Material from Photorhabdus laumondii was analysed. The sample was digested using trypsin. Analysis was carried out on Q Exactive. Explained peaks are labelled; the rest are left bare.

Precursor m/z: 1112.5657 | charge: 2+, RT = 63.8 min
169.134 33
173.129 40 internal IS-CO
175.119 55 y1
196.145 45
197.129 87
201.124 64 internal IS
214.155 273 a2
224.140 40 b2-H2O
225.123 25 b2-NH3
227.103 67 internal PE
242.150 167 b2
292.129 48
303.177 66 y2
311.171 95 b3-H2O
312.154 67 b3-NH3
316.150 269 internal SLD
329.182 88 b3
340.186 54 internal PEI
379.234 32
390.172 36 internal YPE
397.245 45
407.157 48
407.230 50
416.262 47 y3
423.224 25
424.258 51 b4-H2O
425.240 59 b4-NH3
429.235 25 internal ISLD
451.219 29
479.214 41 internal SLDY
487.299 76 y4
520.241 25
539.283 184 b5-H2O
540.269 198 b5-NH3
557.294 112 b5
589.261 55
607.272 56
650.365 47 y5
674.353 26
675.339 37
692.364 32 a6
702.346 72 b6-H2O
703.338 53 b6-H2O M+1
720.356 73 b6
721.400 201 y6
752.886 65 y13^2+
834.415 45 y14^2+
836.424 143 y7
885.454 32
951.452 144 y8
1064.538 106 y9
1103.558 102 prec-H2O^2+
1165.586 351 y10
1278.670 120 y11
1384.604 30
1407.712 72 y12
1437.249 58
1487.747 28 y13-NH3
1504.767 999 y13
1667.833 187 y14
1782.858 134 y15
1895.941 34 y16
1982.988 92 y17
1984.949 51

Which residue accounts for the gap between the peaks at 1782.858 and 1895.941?
The distance between the peaks is 113.083, which fits the residue mass of leucine or isoleucine (L/I), 113.084.

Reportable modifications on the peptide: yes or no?
Negative.

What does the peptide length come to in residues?
Number of residues: 19.

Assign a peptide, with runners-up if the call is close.
QISLDYPEITIDDAYAIQR
Match confidence: firm, 99%